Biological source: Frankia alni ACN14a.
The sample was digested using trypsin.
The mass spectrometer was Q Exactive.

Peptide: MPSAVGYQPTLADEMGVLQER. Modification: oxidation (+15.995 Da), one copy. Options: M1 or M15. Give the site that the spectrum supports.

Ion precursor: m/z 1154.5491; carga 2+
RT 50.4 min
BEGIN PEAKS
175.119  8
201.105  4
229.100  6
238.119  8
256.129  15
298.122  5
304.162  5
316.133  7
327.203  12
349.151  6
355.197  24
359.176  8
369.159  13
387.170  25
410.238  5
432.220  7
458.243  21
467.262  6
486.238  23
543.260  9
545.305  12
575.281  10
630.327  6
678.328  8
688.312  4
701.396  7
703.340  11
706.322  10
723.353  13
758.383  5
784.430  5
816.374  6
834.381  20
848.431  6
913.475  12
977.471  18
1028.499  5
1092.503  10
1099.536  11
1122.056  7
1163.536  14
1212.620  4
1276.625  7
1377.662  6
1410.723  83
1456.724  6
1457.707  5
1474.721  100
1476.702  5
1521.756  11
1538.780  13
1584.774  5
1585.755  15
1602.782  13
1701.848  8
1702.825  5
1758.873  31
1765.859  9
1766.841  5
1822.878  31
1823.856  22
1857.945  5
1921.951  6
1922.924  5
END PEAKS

Result: site M15, MPSAVGYQPTLADEM[Oxidation]GVLQER. M15 fits b4 at 387.170, y13 at 1474.721 and y16 at 1822.878; the alternative, M1, fails to.

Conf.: very strong, 99%
Fragment assignments:
y1 175.119
a2 201.105
b2 229.100
int PSA-H2O 238.119
int PSA 256.129
b3-H2O 298.122
y2 304.162
b3 316.133
int GYQ 349.151
int PSAV 355.197
a4 359.176
b4-H2O 369.159
b4 387.170
y3 432.220
a5 458.243
b5 486.238
b6 543.260
y4 545.305
int PSAVGY 575.281
a7 678.328
b7-H2O 688.312
y6 701.396
b7 706.322
y7-CH4SO 784.430
b8-H2O 816.374
b8 834.381
y7 848.431
y8-CH4SO 913.475
y8 977.471
y9-CH4SO 1028.499
y9 1092.503
y10-CH4SO 1099.536
y10 1163.536
y11-CH4SO 1212.620
y11 1276.625
y12 1377.662
y13-CH4SO 1410.723
y13-H2O 1456.724
y13-NH3 1457.707
y13 1474.721
y14-CH4SO 1538.780
y14-H2O 1584.774
y14-NH3 1585.755
y14 1602.782
y15-CH4SO 1701.848
y16-CH4SO 1758.873
y15 1765.859
y16 1822.878
y17-CH4SO 1857.945
y17 1921.951